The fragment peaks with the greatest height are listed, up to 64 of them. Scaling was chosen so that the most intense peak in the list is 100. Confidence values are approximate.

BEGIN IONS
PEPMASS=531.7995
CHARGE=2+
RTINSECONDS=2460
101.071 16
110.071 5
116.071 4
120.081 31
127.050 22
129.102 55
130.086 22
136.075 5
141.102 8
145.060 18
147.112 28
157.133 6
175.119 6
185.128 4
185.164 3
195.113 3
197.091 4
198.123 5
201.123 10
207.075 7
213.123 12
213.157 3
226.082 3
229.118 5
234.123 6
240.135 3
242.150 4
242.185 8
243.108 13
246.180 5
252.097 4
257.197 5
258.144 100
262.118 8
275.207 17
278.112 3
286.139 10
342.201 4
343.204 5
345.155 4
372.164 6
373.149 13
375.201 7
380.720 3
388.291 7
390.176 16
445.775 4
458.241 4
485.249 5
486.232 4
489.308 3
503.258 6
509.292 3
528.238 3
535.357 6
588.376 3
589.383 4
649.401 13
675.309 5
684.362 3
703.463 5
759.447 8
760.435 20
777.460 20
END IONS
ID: (cam)-DLQNFLKK - 0.75; alternatively D(cam)LQNFLKK - 0.15
From protein: Protein S100-A9 (S100A9, P06702) | Species: Homo sapiens
Labelled peaks (first sequence):
  101.071 imm Q
  120.081 imm F
  129.102 y1-H2O
  130.086 y1-NH3
  145.060 a1
  147.112 y1
  234.123 internal NF-CO
  242.150 internal LQ
  242.185 internal LK
  243.108 internal QN
  257.197 y2-H2O
  258.144 a2
  262.118 internal NF
  275.207 y2
  286.139 b2
  375.201 internal NFL
  380.720 y6-NH3²⁺
  388.291 y3
  390.176 internal QNF
  445.775 y7²⁺
  503.258 internal LQNF
  528.238 b4
  535.357 y4
  649.401 y5
  675.309 b5
  760.435 y6-NH3
  777.460 y6

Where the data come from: Species listed for the study: Mycobacterium tuberculosis and Homo sapiens. Recorded for this sample: extract: FASP tryptic digest. Peptides were produced with trypsin as the protease. Run on Q Exactive, fragmented with HCD.